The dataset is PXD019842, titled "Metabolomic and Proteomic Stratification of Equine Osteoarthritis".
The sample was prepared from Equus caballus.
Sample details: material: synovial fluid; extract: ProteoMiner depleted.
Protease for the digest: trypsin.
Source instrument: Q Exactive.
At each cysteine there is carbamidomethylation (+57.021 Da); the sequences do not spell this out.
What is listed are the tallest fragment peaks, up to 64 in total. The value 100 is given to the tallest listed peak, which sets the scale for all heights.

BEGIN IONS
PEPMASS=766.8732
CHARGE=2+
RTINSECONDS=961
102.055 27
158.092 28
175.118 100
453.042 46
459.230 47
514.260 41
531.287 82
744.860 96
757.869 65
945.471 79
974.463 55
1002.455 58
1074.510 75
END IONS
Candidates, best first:
#1 GGTSREGGQTAPASTR (confidence 0.90)
Mods: none; Elemental formula: C59H101N23O25; Explained intensity: 82%; Cleavages seen: 4 of 15; Stretches of unproven order: G1-R5, G7-A11, P12-T15
Fragment ions: y1 175.118, y5 531.287, y10 945.471, y11 1074.510, precursor-H2O++ 757.869, b11 1002.455, a11 974.463, b5 459.230, y5-NH3 514.260, y1-NH3 158.092, E immonium 102.055